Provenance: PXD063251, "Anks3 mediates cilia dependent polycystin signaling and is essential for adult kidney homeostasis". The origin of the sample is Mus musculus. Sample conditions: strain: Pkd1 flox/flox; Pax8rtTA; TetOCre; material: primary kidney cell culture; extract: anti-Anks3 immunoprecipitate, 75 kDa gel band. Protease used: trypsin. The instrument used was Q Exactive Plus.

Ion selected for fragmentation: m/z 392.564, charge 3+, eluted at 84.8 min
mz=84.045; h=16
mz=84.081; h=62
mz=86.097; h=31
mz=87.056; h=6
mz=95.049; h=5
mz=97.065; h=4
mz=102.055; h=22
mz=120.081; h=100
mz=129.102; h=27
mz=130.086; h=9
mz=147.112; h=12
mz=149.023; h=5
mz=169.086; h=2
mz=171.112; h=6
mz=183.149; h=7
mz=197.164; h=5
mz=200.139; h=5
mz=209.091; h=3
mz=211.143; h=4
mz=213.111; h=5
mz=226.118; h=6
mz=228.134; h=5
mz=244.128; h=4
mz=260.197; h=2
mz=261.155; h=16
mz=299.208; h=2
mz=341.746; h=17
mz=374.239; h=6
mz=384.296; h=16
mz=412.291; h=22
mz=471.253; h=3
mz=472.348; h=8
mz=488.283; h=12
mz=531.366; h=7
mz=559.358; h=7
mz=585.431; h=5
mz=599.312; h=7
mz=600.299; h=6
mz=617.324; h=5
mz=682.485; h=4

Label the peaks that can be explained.
* 147.11 = y(1)
* 261.16 = y(2)
* 374.24 = y(3)
* 488.28 = y(4)
* 617.32 = y(5)
* 299.21 = b(3)
* 412.29 = b(4)
* 559.36 = b(5)
* 129.10 = y(1)-H2O
* 130.09 = y(1)-NH3
* 244.13 = y(2)-NH3
* 471.25 = y(4)-NH3
* 599.31 = y(5)-H2O
* 600.30 = y(5)-NH3
* 384.30 = a(4)
* 531.37 = a(5)
* 171.11 = internal LG
* 200.14 = internal NL-CO
* 228.13 = internal NL
* 84.05 = imm(E-H2O)
* 84.08 = imm(K-NH3)
* 86.10 = imm(L/I)
* 87.06 = imm(N)
* 102.06 = imm(E)
* 120.08 = imm(F)

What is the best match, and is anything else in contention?
- KLGIFENLNK	very strong, 99%

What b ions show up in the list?
b3, b4 and b5.

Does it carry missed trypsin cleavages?
1, C-terminal to K1.